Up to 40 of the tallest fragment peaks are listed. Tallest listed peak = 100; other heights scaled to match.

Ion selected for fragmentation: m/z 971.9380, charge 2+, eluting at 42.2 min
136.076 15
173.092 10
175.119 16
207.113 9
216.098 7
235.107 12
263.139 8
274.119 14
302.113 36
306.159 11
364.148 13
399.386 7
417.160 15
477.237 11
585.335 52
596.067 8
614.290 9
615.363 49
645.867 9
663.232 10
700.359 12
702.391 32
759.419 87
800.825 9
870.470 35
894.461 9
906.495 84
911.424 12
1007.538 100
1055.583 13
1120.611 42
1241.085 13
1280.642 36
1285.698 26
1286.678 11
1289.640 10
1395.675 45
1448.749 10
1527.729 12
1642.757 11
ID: ATEDMDC[Carbamidomethyl]LTFGSPVLMR
ID confidence: 99%
Molecular formula: C81H131N21O28S3
Mass error: -1.0 ppm
Bonds covered: 12 of 16
Neutral mass: 1941.861 Da
Residues whose order the peaks leave open: A1-T2, E3-D4, P13-L15
Labelled peaks: {"175.119": "y1 +R", "306.159": "y2 +M", "615.363": "y5 +PVL", "702.391": "y6 +S", "759.419": "y7 +G", "906.495": "y8 +F", "1007.538": "y9 +T", "1120.611": "y10 +L", "1280.642": "y11 +C[Carbamidomethyl]", "1395.675": "y12 +D", "173.092": "b2 +AT", "417.160": "b4 +ED", "663.232": "b6 +MD"}

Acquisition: The sample was obtained from Homo sapiens. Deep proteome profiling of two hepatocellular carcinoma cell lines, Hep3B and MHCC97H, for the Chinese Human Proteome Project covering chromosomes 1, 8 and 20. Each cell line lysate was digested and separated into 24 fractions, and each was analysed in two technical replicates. Recorded for this sample: run type: fraction series; strain: Hep3B; material: cells; health: hepatocellular carcinoma; method: Q Exactive, data-dependent LC-MS/MS; fraction: fraction 7. Ion dissociation was performed by HCD.